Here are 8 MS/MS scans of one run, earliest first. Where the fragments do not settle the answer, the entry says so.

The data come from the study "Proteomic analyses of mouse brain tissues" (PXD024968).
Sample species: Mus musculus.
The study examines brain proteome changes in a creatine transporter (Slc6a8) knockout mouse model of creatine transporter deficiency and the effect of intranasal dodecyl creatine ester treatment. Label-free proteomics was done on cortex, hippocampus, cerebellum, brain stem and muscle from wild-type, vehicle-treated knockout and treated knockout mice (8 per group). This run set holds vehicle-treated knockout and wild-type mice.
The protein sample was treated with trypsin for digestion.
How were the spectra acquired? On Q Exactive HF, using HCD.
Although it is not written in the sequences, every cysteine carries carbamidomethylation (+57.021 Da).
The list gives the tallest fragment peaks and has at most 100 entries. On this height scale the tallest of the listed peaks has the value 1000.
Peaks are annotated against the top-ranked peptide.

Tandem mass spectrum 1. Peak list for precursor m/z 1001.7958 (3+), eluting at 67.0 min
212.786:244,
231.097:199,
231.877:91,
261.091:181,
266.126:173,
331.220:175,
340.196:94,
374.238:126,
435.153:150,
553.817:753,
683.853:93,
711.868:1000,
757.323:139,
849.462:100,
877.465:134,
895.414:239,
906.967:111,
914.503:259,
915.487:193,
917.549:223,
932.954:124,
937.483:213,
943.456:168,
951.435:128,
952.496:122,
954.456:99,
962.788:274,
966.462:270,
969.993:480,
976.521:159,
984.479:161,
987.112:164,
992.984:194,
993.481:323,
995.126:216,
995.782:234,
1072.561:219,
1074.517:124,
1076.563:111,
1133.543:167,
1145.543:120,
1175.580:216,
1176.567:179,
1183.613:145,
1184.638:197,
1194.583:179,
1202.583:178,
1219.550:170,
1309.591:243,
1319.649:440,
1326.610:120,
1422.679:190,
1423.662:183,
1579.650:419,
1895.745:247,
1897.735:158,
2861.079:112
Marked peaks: 331.22: y2 +RR, 553.82: y9^2, 711.87: y13^2, 932.95: y17^2, 962.79: y25^3, 435.15: b4, 1579.65: b13, 1895.75: b17, 976.52: y8-NH3, 995.13: p-H2O^3
Peptide: DSMTLCWSRPETDGGSDISGYIIERR as its M+2 isotope (prob. 0.60)

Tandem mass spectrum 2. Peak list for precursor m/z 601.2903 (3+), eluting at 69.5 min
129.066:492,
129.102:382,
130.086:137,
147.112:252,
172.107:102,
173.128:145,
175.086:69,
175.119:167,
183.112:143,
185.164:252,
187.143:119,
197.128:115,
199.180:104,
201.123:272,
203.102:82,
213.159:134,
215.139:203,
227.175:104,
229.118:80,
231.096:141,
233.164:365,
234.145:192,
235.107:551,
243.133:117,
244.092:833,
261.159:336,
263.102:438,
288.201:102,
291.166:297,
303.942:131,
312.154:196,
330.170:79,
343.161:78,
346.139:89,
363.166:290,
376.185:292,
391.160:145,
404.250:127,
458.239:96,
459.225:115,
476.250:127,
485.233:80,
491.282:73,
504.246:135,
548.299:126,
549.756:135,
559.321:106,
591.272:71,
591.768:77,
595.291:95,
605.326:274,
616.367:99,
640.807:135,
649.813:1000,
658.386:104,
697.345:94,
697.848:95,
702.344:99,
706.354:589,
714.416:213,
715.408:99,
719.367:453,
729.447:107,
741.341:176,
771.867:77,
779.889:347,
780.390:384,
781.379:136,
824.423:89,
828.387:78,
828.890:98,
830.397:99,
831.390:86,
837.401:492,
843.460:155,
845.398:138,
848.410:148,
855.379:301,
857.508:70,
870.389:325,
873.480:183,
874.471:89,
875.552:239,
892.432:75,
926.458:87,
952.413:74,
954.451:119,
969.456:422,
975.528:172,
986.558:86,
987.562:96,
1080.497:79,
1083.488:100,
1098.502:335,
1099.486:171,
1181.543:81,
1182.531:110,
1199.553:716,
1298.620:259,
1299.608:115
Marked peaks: 147.11: y1 +K, 234.15: y2 +S, 291.17: y3 +G, 404.25: y4 +L, 491.28: y5 +S, 548.30: y6 +G, 605.33: y7 +G, 719.37: y8 +N, 848.41: y9 +E, 1098.50: y11 +E(+21.98)V, 549.76: y11^2, 1199.55: y12 +T, 1298.62: y13 +V, 649.81: y13^2, 706.35: y14^2 +L, 779.89: y15^2 +F, 837.40: y16^2 +D, 129.07: b2 +GA, 244.09: b3 +D, 391.16: b4 +F, 504.25: b5 +L, 855.38: b8 +VTE(+21.98), 954.45: b9 +V, 1083.49: b10 +E, 129.10: y1-H2O, 130.09: y1-NH3, 702.34: y8-NH3, 830.40: y9-H2O, 831.39: y9-NH3, 1080.50: y11-H2O, 1181.54: y12-H2O, 1182.53: y12-NH3, 591.27: y12-H2O^2, 591.77: y12-NH3^2, 640.81: y13-H2O^2, 697.35: y14-H2O^2, 697.85: y14-NH3^2, 828.89: y16-NH3^2, 363.17: a4, 476.25: a5, 926.46: a9, 595.29: p-H2O^3, 173.13: internal VT-CO, 183.11: internal VT-H2O, 185.16: internal LV-CO, 201.12: internal VT, 213.16: internal LV, 229.12: internal VE, 233.16: internal FL-CO, 235.11: internal DF-CO, 261.16: internal FL, 263.10: internal DF, 343.16: internal VEN, 376.19: internal DFL, 780.39: y15^2 isotope
Peptide: GADFLVTEVENGGSLGSK with a sodium ion in place of a proton (+21.982 Da) (unlocalised) (prob. 0.90)
From protein: Pyruvate kinase PKM (Pkm, P52480)
Location: 189-206

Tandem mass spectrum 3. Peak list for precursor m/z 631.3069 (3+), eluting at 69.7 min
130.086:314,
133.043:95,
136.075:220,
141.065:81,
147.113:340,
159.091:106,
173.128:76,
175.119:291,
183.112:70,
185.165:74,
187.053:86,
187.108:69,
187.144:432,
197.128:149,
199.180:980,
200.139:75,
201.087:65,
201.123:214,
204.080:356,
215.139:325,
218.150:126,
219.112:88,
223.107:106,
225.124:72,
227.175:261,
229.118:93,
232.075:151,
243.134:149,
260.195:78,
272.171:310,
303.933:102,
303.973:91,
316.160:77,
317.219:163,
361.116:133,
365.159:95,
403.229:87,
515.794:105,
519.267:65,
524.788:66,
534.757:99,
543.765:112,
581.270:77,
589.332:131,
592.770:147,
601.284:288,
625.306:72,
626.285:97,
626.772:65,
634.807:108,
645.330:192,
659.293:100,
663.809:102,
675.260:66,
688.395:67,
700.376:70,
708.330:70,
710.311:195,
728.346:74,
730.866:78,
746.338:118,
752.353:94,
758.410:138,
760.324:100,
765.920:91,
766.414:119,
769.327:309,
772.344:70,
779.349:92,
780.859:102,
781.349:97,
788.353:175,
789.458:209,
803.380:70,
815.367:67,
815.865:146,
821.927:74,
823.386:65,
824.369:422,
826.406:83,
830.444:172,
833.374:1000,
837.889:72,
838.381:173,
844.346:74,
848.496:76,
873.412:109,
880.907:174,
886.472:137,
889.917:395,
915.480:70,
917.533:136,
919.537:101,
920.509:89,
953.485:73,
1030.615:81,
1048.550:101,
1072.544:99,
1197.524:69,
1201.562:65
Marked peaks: 147.11: y1 +K, 218.15: y2 +A, 317.22: y3 +V, 848.50: y7, 919.54: y8 +A, 524.79: y9^2 +E, 1201.56: y10 +D(+37.95), 601.28: y10^2, 708.33: y12^2 +VD, 833.37: y14^2 +SY, 889.92: y15^2 +L, 227.18: b2 +LL, 844.35: b7, 788.35: b13^2, 837.89: b14^2 +V, 873.41: b15^2 +A, 130.09: y1-NH3, 200.14: y2-H2O, 201.12: y2-NH3, 515.79: y9-H2O^2, 592.77: y10-NH3^2, 780.86: y13-H2O^2, 781.35: y13-NH3^2, 824.37: y14-H2O^2, 880.91: y15-H2O^2, 779.35: b13-H2O^2, 199.18: a2, 625.31: p-H2O^3, 201.09: internal EA, 219.11: internal AF, 136.08: imm. Y
Peptide: LLSYVDDEAFIRDVAK and a calcium ion in place of two protons (+37.947 Da), position not fixed by the fragments (prob. 0.90)

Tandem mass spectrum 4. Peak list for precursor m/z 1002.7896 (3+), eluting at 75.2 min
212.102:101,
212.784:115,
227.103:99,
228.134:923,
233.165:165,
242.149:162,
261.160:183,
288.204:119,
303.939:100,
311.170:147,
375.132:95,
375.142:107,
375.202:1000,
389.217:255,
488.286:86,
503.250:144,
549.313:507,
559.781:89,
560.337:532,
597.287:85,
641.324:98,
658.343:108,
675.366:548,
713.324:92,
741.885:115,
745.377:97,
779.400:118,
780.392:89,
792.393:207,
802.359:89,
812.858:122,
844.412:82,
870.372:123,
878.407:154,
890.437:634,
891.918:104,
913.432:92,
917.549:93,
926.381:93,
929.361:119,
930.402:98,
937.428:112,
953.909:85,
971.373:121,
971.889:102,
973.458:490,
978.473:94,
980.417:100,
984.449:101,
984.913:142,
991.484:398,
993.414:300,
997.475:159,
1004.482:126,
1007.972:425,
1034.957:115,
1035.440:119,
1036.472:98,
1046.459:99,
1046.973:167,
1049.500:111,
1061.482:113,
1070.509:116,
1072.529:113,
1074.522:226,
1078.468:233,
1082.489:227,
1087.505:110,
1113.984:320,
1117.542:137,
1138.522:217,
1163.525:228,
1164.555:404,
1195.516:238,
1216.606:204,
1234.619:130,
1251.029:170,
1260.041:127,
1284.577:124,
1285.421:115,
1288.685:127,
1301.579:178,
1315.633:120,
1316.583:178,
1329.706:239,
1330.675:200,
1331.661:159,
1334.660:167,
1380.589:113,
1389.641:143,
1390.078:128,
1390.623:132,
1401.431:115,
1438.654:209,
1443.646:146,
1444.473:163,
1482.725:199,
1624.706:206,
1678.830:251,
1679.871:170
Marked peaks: 549.31: y4, 890.44: y7 +PED, 991.48: y8 +T, 1138.52: y9 +M(+15.99), 1301.58: y10 +Y, 1438.65: y11 +H, 1624.71: y13 +GE, 812.86: y13^2, 870.37: y14^2 +D, 1034.96: y17^2 +TEV, 1078.47: y18^2 +S, 1113.98: y19^2 +A, 1195.52: y20^2 +Y, 1260.04: y21^2 +Q(+0.98), 1316.58: y22^2 +L, 228.13: b2 +NI, 375.20: b3 +F, 488.29: b4 +L, 780.39: b6 +Q(+0.98)Y, 1074.52: y9-CH4SO, 1163.53: y20-CH4SO^2, 1251.03: y21-H2O^2, 1284.58: y22-CH4SO^2
Peptide: NIFLQ(+0.98)YASTEVDGEHYM(+15.99)TPEDFVQR (prob. 0.95); else NIFLQYASTEVDGEHYM(+15.99)TPEDFVQR as its M+1 isotope (prob. 0.05)
Deamidation and a 13C precursor both add about 1 Da.
Molecular formula: C133H192N32O46S
Calculated mass: 3005.3389 Da
From protein: Electrogenic aspartate/glutamate antiporter SLC25A12, mitochondrial (Slc25a12, Q8BH59)
Location: 18-42
Order taken from the database: N1-I2, T9-V11, G13-E14, P19-D21, F22-R25

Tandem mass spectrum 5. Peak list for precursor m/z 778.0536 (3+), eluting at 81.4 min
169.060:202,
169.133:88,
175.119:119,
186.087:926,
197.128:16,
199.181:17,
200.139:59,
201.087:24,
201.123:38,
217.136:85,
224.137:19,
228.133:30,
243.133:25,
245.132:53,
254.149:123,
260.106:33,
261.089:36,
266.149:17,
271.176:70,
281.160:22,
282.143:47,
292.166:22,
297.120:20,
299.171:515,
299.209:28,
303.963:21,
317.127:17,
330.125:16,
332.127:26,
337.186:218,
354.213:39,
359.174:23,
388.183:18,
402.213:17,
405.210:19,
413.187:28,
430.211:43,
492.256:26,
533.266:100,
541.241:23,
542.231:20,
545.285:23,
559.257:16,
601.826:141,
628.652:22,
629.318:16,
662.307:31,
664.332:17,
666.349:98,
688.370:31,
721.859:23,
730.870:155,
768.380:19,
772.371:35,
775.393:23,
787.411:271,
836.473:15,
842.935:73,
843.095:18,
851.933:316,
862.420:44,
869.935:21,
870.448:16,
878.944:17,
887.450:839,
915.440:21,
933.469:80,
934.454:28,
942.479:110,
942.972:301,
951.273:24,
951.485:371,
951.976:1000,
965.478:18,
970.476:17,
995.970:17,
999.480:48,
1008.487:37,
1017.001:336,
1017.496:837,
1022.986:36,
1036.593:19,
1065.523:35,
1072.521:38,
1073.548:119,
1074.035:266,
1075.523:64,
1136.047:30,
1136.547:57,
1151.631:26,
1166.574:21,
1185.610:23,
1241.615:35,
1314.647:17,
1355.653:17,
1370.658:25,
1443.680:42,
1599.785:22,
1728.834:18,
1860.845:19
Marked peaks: 175.12: y1 +R, 405.21: y3 +TE, 533.27: y4 +Q, 662.31: y5 +E, 775.39: y6 +L, 862.42: y7 +S, 933.47: y8 +A, 545.29: y9^2 +R, 601.83: y10^2 +L, 666.35: y11^2 +E, 730.87: y12^2 +E, 787.41: y13^2 +I, 851.93: y14^2 +E, 887.45: y15^2 +A, 951.98: y16^2 +Q(+0.98), 1017.50: y17^2 +M, 1074.04: y18^2 +L, 186.09: b2 +AN, 299.17: b3 +L, 430.21: b4 +M, 559.26: b5 +Q(+0.98), 388.18: y3-NH3, 1185.61: y10-NH3, 721.86: y12-H2O^2, 842.94: y14-H2O^2, 878.94: y15-NH3^2, 942.97: y16-H2O^2, 1008.49: y17-H2O^2, 1065.52: y18-NH3^2, 169.06: b2-NH3, 281.16: b3-H2O, 282.14: b3-NH3, 413.19: b4-NH3, 541.24: b5-H2O, 542.23: b5-NH3, 271.18: a3, 402.21: a4, 772.37: p-NH3^3, 1166.57: p^2, 200.14: internal NL-CO, 201.09: internal Q(+0.98)A, 201.12: internal SL, 217.14: internal LM-CO, 228.13: internal NL, 243.13: internal EI, 245.13: internal LM, 261.09: internal MQ(+0.98), 332.13: internal MQ(+0.98)A, 359.17: internal NLM
Peptide: ANLMQ(+0.98)AEIEELRASLEQTER (prob. 0.98)
Molecular formula: C96H162N28O37S
Calculated mass: 2331.1376 Da
From protein: Myosin-4 (Myh4, Q5SX39)
Location: 1682-1701
Order taken from the database: A1-N2, T18-E19

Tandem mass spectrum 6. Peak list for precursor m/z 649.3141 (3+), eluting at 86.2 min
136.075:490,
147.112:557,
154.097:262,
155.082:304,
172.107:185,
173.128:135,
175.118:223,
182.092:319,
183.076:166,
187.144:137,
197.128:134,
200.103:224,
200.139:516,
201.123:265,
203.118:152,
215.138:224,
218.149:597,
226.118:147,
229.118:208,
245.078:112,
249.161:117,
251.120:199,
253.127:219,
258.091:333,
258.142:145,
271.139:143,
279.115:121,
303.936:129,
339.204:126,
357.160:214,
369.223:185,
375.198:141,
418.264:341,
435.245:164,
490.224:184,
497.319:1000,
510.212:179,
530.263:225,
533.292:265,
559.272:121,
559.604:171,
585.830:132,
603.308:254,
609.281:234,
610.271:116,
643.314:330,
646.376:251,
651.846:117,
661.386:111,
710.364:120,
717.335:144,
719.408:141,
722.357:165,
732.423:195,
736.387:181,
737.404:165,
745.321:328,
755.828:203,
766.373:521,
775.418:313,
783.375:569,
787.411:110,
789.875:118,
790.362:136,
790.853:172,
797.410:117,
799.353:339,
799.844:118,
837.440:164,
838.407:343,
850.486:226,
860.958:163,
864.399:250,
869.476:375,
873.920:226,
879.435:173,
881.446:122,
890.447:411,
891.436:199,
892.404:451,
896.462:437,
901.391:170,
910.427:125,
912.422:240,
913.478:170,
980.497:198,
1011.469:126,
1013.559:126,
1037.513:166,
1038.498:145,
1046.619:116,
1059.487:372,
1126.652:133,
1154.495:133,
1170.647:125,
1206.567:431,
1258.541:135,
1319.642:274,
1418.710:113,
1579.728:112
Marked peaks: 147.11: y1 +K, 218.15: y2 +A, 418.26: y4 +SI, 533.29: y5 +D, 646.38: y6 +L, 775.42: y7 +E, 912.42: y8 +D(+21.98), 1059.49: y9 +F, 1206.57: y10 +F, 1319.64: y11 +L, 1418.71: y12 +V, 789.88: y13^2 +C, 838.41: y14^2 +P, 559.27: y14^3, 873.92: y15^2 +A, 200.10: b2 +QA, 271.14: b3 +A, 200.14: y2-H2O, 201.12: y2-NH3, 258.14: y5-H2O^2, 182.09: b2-H2O, 183.08: b2-NH3, 253.13: b3-H2O, 510.21: b5-H2O, 609.28: b6-H2O, 722.36: b7-H2O, 1154.50: b10-NH3, 172.11: a2, 643.31: p-H2O^3, 357.16: internal PCV, 559.60: y14^3 isotope
Peptide: QAAPCVLFFDELDSIAK + a sodium ion in place of a proton (+21.982 Da) (site open) (prob. 0.90)
From protein: Transitional endoplasmic reticulum ATPase (Vcp, Q01853)
Location: 568-584

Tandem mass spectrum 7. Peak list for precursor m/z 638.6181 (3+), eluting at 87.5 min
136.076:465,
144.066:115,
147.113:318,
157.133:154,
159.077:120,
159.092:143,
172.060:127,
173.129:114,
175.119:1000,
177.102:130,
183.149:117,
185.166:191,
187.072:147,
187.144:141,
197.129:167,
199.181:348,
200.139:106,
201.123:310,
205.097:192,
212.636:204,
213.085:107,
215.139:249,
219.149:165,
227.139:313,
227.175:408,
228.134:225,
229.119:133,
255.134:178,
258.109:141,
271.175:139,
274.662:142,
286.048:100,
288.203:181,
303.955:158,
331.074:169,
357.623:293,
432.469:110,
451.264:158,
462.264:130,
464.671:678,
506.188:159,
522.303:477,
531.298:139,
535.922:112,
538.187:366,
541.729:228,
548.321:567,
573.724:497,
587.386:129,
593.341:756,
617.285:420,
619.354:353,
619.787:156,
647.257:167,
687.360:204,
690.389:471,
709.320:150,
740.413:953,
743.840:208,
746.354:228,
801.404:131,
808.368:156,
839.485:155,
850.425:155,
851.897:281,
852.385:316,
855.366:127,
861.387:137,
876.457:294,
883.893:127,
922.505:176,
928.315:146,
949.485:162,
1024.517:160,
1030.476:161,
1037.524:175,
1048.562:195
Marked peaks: 175.12: y1 +R, 288.20: y2 +I, 522.30: y4 +SF, 593.34: y5 +A, 740.41: y6 +F, 839.49: y7 +V, 619.79: y10^2 +VD(+37.95)M(+15.99), 883.89: y15^2, 205.10: b2 +FG, 271.18: y2-NH3, 851.90: y15-CH4SO^2, 177.10: a2, 617.29: p-CH4SO^3
Peptide: FGVEQDVDM(+15.99)VFASFIR with a calcium ion in place of two protons (+37.947 Da); the site is not settled (prob. 0.90)
From protein: Pyruvate kinase PKM (Pkm, P52480)
Location: 231-246

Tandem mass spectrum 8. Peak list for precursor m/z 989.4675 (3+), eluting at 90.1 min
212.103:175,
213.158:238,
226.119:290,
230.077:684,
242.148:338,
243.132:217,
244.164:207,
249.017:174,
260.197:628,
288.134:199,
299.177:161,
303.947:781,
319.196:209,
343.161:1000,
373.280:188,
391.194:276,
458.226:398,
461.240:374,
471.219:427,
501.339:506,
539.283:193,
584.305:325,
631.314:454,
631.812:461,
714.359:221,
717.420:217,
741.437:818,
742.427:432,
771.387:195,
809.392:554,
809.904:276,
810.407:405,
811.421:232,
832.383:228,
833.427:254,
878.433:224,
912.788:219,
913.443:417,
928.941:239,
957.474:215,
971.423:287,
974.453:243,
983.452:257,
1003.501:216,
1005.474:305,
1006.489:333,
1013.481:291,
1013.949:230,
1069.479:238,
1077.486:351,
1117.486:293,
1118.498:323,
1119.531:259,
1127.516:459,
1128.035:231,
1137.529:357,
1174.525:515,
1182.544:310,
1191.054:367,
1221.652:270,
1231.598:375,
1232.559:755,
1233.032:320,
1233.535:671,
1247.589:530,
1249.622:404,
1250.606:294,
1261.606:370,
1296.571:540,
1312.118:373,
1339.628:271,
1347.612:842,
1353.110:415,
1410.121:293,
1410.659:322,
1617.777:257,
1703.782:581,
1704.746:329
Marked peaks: 260.20: y2 +IK, 373.28: y3 +L, 501.34: y4 +Q, 1261.61: y10, 631.31: y10^2, 1617.78: y14, 809.39: y14^2, 1128.04: y20^2, 230.08: b2 +ND, 343.16: b3 +L, 471.22: b4 +Q, 584.31: b5 +L, 811.42: b7 +QV, 1233.54: b22^2, 1410.66: b25^2 +QLI, 1069.48: y19-H2O^2, 983.45: p-H2O^3, 242.15: internal GLA, 631.81: y10^2 isotope
Peptide: NDLQLQVQAEADGLADAEERCDQLIK with an aluminium ion in place of three protons (+23.958 Da); the site is not settled (prob. 0.40)